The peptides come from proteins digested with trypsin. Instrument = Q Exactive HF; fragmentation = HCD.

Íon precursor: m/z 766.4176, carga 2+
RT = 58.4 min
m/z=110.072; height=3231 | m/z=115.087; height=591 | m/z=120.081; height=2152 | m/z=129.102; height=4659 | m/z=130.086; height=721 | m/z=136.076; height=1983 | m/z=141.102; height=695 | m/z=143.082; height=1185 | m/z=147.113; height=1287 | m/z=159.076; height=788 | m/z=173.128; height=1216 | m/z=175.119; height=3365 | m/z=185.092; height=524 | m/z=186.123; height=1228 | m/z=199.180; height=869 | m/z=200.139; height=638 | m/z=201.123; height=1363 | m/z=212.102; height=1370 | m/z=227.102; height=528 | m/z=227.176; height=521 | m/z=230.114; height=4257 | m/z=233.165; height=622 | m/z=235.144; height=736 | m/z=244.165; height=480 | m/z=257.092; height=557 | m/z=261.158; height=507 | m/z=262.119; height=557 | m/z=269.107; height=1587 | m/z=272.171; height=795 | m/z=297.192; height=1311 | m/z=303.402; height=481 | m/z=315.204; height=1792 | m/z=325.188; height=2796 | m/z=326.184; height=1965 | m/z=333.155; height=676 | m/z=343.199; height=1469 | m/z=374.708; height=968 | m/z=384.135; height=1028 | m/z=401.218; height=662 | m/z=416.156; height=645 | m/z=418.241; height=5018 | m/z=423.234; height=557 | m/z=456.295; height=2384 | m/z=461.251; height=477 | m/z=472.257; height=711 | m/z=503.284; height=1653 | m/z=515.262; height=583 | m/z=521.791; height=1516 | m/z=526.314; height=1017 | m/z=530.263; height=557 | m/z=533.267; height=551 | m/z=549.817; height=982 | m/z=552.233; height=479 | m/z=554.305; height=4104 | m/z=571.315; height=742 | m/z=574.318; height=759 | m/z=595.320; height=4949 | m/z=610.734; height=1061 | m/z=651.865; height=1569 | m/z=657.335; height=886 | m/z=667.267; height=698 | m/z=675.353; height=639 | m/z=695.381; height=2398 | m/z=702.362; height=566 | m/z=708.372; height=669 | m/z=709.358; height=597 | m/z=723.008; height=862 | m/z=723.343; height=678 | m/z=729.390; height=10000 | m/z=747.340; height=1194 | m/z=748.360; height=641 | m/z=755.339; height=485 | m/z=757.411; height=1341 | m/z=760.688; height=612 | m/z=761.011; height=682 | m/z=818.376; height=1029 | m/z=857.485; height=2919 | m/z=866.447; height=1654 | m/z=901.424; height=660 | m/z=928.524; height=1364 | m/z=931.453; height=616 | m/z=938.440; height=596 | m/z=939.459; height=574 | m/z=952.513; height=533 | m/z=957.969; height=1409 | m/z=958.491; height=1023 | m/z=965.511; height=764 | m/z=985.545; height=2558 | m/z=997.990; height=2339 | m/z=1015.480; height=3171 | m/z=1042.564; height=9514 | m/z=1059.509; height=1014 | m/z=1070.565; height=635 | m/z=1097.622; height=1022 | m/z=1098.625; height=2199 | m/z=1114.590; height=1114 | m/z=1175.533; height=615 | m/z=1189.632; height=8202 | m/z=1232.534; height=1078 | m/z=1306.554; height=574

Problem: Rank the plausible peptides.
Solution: AASIFGGAKPVDTAAR
P(correct): 99%

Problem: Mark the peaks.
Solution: 115.087 -> a2 | 120.081 -> imm. F | 143.082 -> b2 | 159.076 -> internal AS | 173.128 -> internal SI-CO | 175.119 -> y1 | 200.139 -> internal AK | 201.123 -> internal SI | 212.102 -> b3-H2O | 230.114 -> b3 | 233.165 -> internal IF-CO | 261.158 -> internal IF | 262.119 -> internal FGG | 297.192 -> internal AKP | 315.204 -> a4 | 325.188 -> b4-H2O | 333.155 -> internal FGGA | 343.199 -> b4 | 401.218 -> y4-NH3 | 418.241 -> y4 | 472.257 -> b5-H2O | 515.262 -> y5-H2O | 521.791 -> y11 2+ | 533.267 -> y5 | 595.320 -> y12 2+ | 651.865 -> y13 2+ | 657.335 -> b8-H2O | 675.353 -> b8 | 695.381 -> y14 2+ | 729.390 -> y7 | 757.411 -> precursor-H2O 2+ | 857.485 -> y8 | 928.524 -> y9 | 985.545 -> y10 | 1042.564 -> y11 | 1114.590 -> b12 | 1189.632 -> y12

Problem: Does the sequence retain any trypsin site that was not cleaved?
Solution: Count: 0.